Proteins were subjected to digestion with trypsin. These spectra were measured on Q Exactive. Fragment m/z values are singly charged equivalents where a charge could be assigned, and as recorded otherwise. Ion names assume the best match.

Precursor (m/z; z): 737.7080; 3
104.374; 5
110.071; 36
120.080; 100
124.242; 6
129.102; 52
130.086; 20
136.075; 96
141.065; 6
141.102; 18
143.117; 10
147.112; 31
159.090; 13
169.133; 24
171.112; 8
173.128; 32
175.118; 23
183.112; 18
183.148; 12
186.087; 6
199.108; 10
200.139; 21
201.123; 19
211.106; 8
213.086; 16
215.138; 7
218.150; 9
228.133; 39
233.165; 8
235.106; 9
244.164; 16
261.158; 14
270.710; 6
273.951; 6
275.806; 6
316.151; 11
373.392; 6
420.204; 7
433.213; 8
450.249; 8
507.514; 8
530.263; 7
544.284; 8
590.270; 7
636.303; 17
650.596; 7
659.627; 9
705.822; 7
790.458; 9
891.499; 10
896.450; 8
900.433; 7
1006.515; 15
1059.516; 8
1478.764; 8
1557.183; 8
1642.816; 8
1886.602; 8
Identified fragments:
- 120.080: immonium F
- 136.075: immonium Y
- 175.118: y1
- 183.112: b2-NH3
- 200.139: b2
- 433.213: y3-NH3
- 450.249: y3
- 530.263: y8++
- 636.303: y5
- 896.450: y7
- 1059.516: y8
Top hit: KAEELLAANPDYFLADQFR (0.90)
Monoisotopic mass: 2210.1008 Da
Precursor error: +0.6 ppm
Matched intensity: 34%
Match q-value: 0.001
Residues whose order the peaks leave open: K1-A2, E3-D11, F13-L14, A15-D16, Q17-F18